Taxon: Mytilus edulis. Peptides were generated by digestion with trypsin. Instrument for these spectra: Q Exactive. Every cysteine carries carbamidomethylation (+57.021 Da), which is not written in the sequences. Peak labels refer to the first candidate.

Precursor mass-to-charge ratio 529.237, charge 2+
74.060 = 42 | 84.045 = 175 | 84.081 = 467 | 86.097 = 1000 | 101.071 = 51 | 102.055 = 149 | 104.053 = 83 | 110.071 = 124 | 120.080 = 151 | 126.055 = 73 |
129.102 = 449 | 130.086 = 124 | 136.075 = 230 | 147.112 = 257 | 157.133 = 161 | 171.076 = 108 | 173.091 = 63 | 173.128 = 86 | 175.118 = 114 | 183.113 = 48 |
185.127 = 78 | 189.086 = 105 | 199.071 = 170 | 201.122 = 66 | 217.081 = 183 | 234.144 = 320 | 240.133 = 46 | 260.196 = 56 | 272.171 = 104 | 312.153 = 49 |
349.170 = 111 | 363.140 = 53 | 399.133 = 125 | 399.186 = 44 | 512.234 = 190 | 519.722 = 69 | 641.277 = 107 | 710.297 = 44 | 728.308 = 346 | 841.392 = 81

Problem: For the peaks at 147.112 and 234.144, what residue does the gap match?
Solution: The spacing comes out at 87.032. That corresponds to serine (S), residue mass 87.032.

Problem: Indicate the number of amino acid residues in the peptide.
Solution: The peptide is 9 residues long.

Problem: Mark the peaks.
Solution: y1 +K 147.11, y2 +S 234.14, y3 +D 349.17, y4 +Y 512.23, y5 +E 641.28, y6 +S 728.31, y7 +L 841.39, b2 +ES 217.08, y1-H2O 129.10, y1-NH3 130.09, y6-H2O 710.30, b2-H2O 199.07, b3-H2O 312.15, b4-H2O 399.19, a1 102.06, a2 189.09, int. SL-CO 173.13, int. SL-H2O 183.11, int. SL 201.12, Imm-E-H2O 84.05, Imm-K-NH3 84.08, Imm-L/I 86.10, Imm-Y 136.08

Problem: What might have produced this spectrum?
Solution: ESLSEYDSK
Assignment confidence: high

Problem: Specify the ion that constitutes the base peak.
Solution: For m/z 86.097, the assignment is Imm-L/I: the immonium ion of leucine or isoleucine.

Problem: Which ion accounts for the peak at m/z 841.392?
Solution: Assignment for m/z 841.392: y7, i.e. the last 7 residues (LSEYDSK), charge 1+.